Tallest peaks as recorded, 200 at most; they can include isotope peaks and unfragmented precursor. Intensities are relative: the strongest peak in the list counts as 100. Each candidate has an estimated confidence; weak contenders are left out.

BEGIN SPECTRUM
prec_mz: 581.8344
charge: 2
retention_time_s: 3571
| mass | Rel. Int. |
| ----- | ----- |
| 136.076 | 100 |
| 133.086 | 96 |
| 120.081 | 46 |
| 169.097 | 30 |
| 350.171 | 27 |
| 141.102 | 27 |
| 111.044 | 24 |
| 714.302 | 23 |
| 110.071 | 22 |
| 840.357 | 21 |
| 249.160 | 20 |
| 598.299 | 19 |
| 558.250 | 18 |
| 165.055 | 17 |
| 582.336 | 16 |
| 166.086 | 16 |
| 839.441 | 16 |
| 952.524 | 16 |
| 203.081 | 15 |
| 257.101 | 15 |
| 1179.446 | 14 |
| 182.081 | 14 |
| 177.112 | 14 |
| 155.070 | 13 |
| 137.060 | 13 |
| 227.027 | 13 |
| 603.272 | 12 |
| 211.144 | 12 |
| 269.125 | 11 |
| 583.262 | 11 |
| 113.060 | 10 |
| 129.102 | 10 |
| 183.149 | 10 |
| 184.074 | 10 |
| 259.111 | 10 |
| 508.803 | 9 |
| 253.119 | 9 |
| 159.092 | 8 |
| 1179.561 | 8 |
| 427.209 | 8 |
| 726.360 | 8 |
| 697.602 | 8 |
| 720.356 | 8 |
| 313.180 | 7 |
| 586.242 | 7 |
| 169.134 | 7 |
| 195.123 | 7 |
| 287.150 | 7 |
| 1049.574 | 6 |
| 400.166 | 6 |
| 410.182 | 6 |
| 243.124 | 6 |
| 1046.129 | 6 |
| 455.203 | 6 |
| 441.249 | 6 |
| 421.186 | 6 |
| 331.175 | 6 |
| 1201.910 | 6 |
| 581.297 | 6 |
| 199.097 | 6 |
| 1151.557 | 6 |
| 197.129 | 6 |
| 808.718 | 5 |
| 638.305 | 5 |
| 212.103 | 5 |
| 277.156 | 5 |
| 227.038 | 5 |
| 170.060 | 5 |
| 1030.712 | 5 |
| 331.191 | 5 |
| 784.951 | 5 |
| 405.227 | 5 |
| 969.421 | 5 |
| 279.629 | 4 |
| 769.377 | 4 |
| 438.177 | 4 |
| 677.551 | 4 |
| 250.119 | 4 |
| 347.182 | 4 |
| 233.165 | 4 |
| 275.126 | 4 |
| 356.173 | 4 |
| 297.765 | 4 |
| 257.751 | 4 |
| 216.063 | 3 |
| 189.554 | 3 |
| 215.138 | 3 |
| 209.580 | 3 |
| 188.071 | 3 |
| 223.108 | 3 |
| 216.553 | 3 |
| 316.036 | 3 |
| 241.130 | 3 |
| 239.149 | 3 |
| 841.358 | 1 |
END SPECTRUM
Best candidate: LPLLQPRYY (prob. 99%)
Modified residues: none
Monoisotopic mass: 1161.6546 Da
Organism: Homo sapiens
Observed mass: 1161.654 Da
Labelled peaks: 136.076 is imm Y; 598.299 is y4+; 839.441 is y6+; 952.524 is y7+; 182.081 is y1+; 211.144 is b2+; 183.149 is a2+; 726.360 is y5+; 1049.574 is y8+

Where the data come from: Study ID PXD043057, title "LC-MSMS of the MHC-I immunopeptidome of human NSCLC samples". Origin (species): Homo sapiens. Experimental condition: material: lung tumor tissue; clinical group: non-small cell lung carcinoma; extract: MHC class I immunoprecipitation (W6/32), eluted peptides. These are peptides measured without any protease digest. Instrument: orbitrap.